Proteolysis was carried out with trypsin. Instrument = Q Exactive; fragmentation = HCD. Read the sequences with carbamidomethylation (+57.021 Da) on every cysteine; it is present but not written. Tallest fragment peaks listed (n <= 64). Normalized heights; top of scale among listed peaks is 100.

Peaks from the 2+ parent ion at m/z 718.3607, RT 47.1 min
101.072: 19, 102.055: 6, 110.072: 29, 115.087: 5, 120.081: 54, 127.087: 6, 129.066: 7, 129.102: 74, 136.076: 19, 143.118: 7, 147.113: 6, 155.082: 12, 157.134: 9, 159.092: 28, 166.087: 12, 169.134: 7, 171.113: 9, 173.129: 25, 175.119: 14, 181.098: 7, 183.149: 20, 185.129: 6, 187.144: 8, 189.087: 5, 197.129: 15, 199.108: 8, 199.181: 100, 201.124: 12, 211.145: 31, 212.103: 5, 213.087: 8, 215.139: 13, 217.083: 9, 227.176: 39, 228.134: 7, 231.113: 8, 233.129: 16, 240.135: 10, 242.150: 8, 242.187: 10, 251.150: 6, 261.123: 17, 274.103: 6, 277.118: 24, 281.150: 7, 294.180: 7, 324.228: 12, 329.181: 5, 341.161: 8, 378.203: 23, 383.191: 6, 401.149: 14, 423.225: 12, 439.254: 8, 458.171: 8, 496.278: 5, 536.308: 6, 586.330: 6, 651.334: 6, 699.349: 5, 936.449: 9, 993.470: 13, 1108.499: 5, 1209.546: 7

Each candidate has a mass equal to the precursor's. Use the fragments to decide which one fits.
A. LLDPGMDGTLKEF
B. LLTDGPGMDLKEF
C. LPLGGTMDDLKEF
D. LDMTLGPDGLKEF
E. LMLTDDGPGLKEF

(B)
Looking at matched b and y ions, we get 7 for A, 9 for B, 6 for C, 3 for D and 3 for E.

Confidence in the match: near certain
Fragment assignments:
- a(2), 199.181
- immonium F, 120.081
- b(2), 227.176
- y(2)-H2O, 277.118
- int. PGMD, 401.149
- y(9), 993.470
- y(3), 423.225
- y(1), 166.087
- y(8), 936.449
- y(11), 1209.546
- immonium E, 102.055
- int. TDG, 274.103
- y(4), 536.308
- y(5), 651.334
- int. GPG, 212.103
- y(10), 1108.499